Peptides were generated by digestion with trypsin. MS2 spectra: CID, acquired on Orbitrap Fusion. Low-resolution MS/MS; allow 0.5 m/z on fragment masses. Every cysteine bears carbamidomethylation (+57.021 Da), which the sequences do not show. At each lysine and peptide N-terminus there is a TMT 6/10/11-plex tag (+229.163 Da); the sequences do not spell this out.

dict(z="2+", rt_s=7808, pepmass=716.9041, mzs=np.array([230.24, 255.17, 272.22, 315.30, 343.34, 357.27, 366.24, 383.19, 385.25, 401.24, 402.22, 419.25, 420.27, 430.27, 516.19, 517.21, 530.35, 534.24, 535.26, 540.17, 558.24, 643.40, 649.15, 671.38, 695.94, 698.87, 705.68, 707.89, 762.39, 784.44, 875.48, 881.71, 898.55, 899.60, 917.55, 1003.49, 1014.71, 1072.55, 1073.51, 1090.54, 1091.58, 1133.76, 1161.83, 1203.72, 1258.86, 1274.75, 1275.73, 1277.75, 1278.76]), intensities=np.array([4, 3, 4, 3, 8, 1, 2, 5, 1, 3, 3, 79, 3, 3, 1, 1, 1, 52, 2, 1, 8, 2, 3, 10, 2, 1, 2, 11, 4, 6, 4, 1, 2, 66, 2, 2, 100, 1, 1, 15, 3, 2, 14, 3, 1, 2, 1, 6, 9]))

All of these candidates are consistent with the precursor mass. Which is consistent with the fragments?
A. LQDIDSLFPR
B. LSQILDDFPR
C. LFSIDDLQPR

The answer is B, LSQILDDFPR. Matched b and y ions by option: 7 for A, 17 for B and 5 for C.

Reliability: near certain, 99%
Fragment annotation:
  272.22 y2
  419.25 y3
  534.24 y4
  762.39 y6
  875.48 y7
  1090.54 y9
  343.34 b1
  430.27 b2
  558.24 b3
  671.38 b4
  784.44 b5
  899.60 b6
  1014.71 b7
  1161.83 b8
  255.17 y2-NH3
  401.24 y3-H2O
  315.30 a1
  530.35 a3
  643.40 a4
  707.89 precursor-H2O^2
  420.27 y3 M+1
  535.26 y4 M+1
  1091.58 y9 M+1